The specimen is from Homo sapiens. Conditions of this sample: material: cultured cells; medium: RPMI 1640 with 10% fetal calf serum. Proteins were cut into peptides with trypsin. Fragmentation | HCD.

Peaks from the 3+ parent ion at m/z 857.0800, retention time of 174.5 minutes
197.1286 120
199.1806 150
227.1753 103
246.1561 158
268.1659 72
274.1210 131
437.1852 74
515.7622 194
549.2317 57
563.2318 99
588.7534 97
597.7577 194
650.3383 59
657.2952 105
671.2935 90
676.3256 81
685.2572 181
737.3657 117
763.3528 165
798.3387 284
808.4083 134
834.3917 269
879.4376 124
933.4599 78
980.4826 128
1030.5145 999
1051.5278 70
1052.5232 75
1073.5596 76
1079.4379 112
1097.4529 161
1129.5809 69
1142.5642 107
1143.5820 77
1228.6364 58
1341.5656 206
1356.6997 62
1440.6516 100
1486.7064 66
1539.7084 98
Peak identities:
197.1286	int. VP
246.1561	y2
268.1659	int. PVA
515.7622	y10++
549.2317	b9++
563.2318	y5
588.7534	b10-H2O++
597.7577	b10++
671.2935	b11++
676.3256	y6
685.2572	b5
763.3528	y7
798.3387	b6
834.3917	y8
933.4599	y9
1030.5145	y10
1079.4379	b9-H2O
1097.4529	b9
1129.5809	y11
1228.6364	y12
1341.5656	b11
1440.6516	b12
1539.7084	b13
Call: (ac)-FNDEHIPDSPFVVPVASLSDDAR (99%)
Chemical formula: C114H169N29O39; Theoretical neutral mass: 2568.2132 Da; Precursor error: +1.9 ppm